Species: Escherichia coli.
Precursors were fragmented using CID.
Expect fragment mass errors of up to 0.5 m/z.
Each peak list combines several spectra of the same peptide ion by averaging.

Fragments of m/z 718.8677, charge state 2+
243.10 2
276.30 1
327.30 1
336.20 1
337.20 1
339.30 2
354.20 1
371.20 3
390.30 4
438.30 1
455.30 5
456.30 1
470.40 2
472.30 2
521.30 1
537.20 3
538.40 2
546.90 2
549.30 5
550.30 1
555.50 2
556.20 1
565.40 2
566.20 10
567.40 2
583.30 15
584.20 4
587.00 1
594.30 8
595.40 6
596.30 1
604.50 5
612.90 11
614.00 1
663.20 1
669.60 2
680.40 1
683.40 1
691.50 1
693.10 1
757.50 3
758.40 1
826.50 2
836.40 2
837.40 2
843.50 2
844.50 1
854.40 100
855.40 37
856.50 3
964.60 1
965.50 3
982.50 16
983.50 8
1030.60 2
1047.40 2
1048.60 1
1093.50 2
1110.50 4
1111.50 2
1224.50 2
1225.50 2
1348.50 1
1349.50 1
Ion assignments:
y3 +NTR	390.30
y4 +F	537.20
y5 +G	594.30
y6 +Y	757.50
y7 +P	854.40
y8 +Q	982.50
y9 +Q	1110.50
y10 +N	1224.50
y10^2	612.90
y11^2 +L	669.60
b4	455.30
b5 +Q	583.30
b6 +P	680.40
b7 +Y	843.50
b9 +GF	1047.40
y7-NH3	837.40
y8-NH3	965.50
b5-H2O	565.40
b5-NH3	566.20
b4 13C	456.30
b5 13C	584.20
y6 13C	758.40
b7 13C	844.50
y7 13C	855.40
y8 13C	983.50
b9 13C	1048.60
y9 13C	1111.50
y10 13C	1225.50
Peptide call: VLNQQPYGFNTR
Chance of being right: 99%
Modifications: none
Monoisotopic mass: 1435.7208 Da
Intensity explained: 79%
Source protein: Peroxiredoxin OsmC (osmC, P0C0L2)
Residues: 28-39
Order taken from the database: N10-R12